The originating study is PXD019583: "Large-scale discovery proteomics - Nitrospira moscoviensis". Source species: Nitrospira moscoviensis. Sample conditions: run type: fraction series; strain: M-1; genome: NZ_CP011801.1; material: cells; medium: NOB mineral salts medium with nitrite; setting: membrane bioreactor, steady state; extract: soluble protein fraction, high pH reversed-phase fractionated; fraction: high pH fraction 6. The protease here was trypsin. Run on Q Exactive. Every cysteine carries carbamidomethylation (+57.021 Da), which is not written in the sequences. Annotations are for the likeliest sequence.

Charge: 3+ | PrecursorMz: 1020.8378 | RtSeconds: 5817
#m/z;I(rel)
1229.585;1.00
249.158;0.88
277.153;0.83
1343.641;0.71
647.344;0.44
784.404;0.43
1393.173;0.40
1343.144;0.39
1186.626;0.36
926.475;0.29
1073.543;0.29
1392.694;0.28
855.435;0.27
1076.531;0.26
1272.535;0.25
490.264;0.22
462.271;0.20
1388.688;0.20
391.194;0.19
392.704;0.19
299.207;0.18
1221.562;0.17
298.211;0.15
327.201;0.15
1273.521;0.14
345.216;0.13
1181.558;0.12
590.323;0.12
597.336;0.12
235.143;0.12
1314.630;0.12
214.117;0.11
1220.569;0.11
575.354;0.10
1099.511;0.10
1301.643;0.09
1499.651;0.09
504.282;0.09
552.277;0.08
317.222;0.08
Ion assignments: 590.323: y6, 647.344: y7, 784.404: y8, 392.704: y8 2+, 855.435: y9, 926.475: y10, 1073.543: y11, 1186.626: y12, 1301.643: y13, 1388.688: y14, 1099.511: y21 2+, 1229.585: y23 2+, 1314.630: y25 2+, 1343.144: y26 2+, 277.153: b2, 490.264: b5, 1220.569: y23-H2O 2+, 249.158: a2, 462.271: a5, 214.117: int VGG, 327.201: int VGGL, 1343.641: y26 2+ isotope
Matches:
1. IYVGGLPYSTTEQQLSDLFAAHGSVASAR plus a sodium ion in place of a proton (+21.982 Da), site not determined	highly likely
Observed mass: 3059.492 Da